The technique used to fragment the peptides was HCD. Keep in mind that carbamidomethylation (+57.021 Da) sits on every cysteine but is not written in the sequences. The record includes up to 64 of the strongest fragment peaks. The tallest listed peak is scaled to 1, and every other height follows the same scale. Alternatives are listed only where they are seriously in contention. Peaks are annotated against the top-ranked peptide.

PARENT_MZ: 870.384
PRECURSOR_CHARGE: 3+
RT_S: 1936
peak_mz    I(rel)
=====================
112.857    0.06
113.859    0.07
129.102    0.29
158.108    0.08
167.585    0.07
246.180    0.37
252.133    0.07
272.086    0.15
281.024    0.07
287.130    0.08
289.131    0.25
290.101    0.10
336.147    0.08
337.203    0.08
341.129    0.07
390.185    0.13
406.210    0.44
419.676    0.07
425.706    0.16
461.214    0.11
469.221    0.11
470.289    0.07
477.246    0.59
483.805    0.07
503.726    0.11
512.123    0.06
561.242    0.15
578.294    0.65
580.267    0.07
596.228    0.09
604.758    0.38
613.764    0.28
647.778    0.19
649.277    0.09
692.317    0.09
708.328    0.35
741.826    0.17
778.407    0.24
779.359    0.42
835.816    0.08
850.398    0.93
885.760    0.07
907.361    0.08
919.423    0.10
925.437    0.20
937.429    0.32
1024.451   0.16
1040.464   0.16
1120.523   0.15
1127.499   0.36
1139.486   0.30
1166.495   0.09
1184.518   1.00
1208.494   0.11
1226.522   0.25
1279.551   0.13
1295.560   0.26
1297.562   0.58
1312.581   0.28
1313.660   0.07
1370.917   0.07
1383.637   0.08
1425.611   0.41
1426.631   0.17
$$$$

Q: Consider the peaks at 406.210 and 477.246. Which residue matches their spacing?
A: gap=71.036; residue=alanine (A); residue mass=71.037

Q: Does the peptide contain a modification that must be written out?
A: Yes. To report: oxidation on M19.

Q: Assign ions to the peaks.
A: 1184.518 = y11, 850.398 = b9, 578.294 = y5, 477.246 = y4, 1297.562 = b14, 406.210 = y3, 779.359 = b8, 1425.611 = b15, 604.758 = b13-18^2, 246.180 = y2, 1127.499 = y10, 708.328 = b7, 937.429 = b10, 1139.486 = b12, 613.764 = b13^2, 1312.581 = y12, 1295.560 = y12-17, 1226.522 = b13, 289.131 = int CK, 778.407 = y7, 925.437 = y8, 647.778 = y12-18^2, 741.826 = b16^2, 1024.451 = b11, 425.706 = b9^2, 1040.464 = y9, 1120.523 = y11-64, 561.242 = b12-18^2, 1279.551 = b14-18, 390.185 = b8^2, 503.726 = b11-18^2, 469.221 = b10^2, 461.214 = int TACK, 1208.494 = b13-18, 919.423 = b10-18, 649.277 = b14^2, 1166.495 = y11-18, 692.317 = y13^2, 907.361 = b19-18^2, 580.267 = b6

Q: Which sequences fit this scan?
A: KGGSYSQAASSDSAQGSDM[Oxidation]SLTACKV
Conf.: near certain, 99%

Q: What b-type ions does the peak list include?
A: b6, b7, b8, b9, b10, b11, b12, b13, b14, b15 and b16.

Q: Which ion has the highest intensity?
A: At m/z 1184.518: y11, corresponding to the last 11 residues (GSDMSLTACKV), charge 1+.